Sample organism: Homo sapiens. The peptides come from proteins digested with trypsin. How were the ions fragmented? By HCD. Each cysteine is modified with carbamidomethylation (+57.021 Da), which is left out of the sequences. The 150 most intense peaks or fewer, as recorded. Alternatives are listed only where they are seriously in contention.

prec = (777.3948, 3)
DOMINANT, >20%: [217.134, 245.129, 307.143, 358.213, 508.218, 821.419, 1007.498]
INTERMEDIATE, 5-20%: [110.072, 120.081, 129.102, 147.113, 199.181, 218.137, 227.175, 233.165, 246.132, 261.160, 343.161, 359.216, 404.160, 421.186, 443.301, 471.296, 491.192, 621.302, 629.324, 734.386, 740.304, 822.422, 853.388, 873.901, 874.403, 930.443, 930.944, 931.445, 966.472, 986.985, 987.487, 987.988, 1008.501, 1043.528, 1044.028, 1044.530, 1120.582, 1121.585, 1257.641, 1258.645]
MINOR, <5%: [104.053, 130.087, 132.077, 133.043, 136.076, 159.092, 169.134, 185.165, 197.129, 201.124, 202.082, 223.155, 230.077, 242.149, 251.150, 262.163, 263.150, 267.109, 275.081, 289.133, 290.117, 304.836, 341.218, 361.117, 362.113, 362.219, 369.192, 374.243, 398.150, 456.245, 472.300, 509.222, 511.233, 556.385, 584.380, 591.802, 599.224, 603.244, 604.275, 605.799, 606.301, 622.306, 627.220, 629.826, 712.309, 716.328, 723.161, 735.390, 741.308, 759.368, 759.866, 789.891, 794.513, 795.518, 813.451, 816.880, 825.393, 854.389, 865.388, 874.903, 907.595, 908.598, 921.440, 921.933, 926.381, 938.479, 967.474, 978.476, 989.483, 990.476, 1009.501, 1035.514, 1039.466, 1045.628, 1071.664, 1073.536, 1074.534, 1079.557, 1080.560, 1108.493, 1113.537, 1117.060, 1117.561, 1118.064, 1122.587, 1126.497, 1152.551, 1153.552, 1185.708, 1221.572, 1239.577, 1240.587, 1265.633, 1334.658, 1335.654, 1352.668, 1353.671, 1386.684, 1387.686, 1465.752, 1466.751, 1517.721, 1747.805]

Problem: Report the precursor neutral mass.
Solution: The calculation (m/z − 1.00728) × 3 returns 2329.163 Da.

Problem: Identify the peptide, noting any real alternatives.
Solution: PFILLNDMEHLWSLLSNCK - very high, 99%

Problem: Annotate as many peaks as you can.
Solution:
ion	m/z
y1 +K	147.113
y2 +C	307.143
y3 +N	421.186
y4 +S	508.218
y5 +L	621.302
y6 +L	734.386
y7 +S	821.419
y8 +W	1007.498
y9 +L	1120.582
y10 +H	1257.641
y10(2+)	629.324
y11 +E	1386.684
y12 +M	1517.721
y12(2+)	759.368
y13(2+) +D	816.880
y14(2+) +N	873.901
y15(2+) +L	930.443
y16(2+) +L	986.985
y17(2+) +I	1043.528
y18(2+) +F	1117.060
b2 +PF	245.129
b3 +I	358.213
b4 +L	471.296
b5 +L	584.380
b7 +ND	813.451
b9 +ME	1073.536
b10(2+) +H	605.799
y1-H2O	129.102
y1-NH3	130.087
y2-H2O	289.133
y2-NH3	290.117
y3-NH3	404.160
y4-NH3	491.192
y5-NH3	604.275
y8-H2O	989.483
y14-NH3(2+)	865.388
y15-H2O(2+)	921.440
y16-NH3(2+)	978.476
b13-H2O(2+)	789.891
a2	217.134
a4	443.301
a5	556.385
IL-CO internal	199.181
SL internal	201.124
SN internal	202.082
HL-CO internal	223.155
IL internal	227.175
ND internal	230.077
FI-CO internal	233.165
HL internal	251.150
FI internal	261.160
EH internal	267.109
NC internal	275.081
LLN internal	341.218
LND internal	343.161
NDM internal	361.117
SNC internal	362.113
FIL internal	374.243
MEH internal	398.150
LLND internal	456.245
MEHL internal	511.233
M immonium	104.053
H immonium	110.072
F immonium	120.081
C(cam) immonium	133.043
W immonium	159.092
a2+i	218.137
b2+i	246.132
FI internal+i	262.163
b3+i	359.216
b4+i	472.300
y4+i	509.222
b10(2+)+i	606.301
y5+i	622.306
y10(2+)+i	629.826
y6+i	735.390
y12(2+)+i	759.866
y7+i	822.422
y14(2+)+i	874.403
y14(2+)+2i	874.903
y15(2+)+i	930.944
y15(2+)+2i	931.445
y16(2+)+i	987.487
y16(2+)+2i	987.988
y8+i	1008.501
y8+2i	1009.501
y17(2+)+i	1044.028
y17(2+)+2i	1044.530
b9+i	1074.534
y18(2+)+i	1117.561
y18(2+)+2i	1118.064
y9+i	1121.585
y9+2i	1122.587
y10+i	1258.645
y11+i	1387.686

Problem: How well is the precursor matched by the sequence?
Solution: Referenced to the computed m/z of 777.3939, the error is +1.1 ppm.